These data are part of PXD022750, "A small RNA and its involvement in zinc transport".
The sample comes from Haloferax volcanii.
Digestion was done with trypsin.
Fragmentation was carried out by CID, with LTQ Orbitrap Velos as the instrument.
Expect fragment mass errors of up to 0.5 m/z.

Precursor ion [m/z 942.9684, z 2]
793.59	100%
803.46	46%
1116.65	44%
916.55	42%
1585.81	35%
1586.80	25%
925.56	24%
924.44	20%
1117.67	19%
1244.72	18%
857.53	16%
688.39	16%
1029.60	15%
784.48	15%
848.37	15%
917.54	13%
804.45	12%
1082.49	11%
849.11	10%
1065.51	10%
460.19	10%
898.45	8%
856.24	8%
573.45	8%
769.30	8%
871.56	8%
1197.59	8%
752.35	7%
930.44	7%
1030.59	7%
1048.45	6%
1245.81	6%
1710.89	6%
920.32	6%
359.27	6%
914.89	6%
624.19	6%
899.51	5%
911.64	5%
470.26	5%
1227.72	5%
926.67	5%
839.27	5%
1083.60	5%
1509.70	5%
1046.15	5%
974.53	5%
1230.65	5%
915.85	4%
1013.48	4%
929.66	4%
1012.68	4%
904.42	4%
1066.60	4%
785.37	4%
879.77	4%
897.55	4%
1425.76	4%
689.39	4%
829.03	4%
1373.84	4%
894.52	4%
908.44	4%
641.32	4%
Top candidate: GNQPDEQSLIDDLTALR
Conf.: almost certain, 99%
Next best: none in contention
Modifications: none
Molecular formula: C78H129N23O31
Share of listed intensity explained: 77%
Cleavages seen: 13 of 16
Neutral mass: 1883.922 Da
Assigned peaks:
793.59	100% y14++
803.46	46% y7
1116.65	44% y10
916.55	42% y8
1585.81	35% y14
1586.80	25% y14 iso1
925.56	24% unknown
924.44	20% unknown
1117.67	19% y10 iso1
1244.72	18% y11
857.53	16% y15++
688.39	16% y6
1029.60	15% y9
784.48	15% y14-H2O++
848.37	15% y15-H2O++
917.54	13% y8 iso1
804.45	12% y7 iso1
1082.49	11% b10
849.11	10% unknown
1065.51	10% b10-NH3
460.19	10% y4
898.45	8% y8-H2O
856.24	8% b8
573.45	8% y5
769.30	8% b7
871.56	8% unknown
1197.59	8% b11
752.35	7% b7-NH3
930.44	7% unknown
1030.59	7% y9 iso1
1048.45	6% unknown
1245.81	6% y11 iso1
1710.89	6% b16
920.32	6% unknown
359.27	6% y3
914.89	6% unknown
624.19	6% b6-NH3
899.51	5% unknown
911.64	5% unknown
470.26	5% unknown
1227.72	5% y11-NH3
926.67	5% unknown
839.27	5% b8-NH3
1083.60	5% b10 iso1
1509.70	5% b14-NH3
1046.15	5% unknown
974.53	5% unknown
1230.65	5% unknown
915.85	4% unknown
1013.48	4% unknown
929.66	4% unknown
1012.68	4% unknown
904.42	4% unknown
1066.60	4% b10-NH3 iso1
785.37	4% unknown
879.77	4% unknown
897.55	4% unknown
1425.76	4% b13
689.39	4% y6 iso1
829.03	4% unknown
1373.84	4% y12
894.52	4% unknown
908.44	4% unknown
641.32	4% b6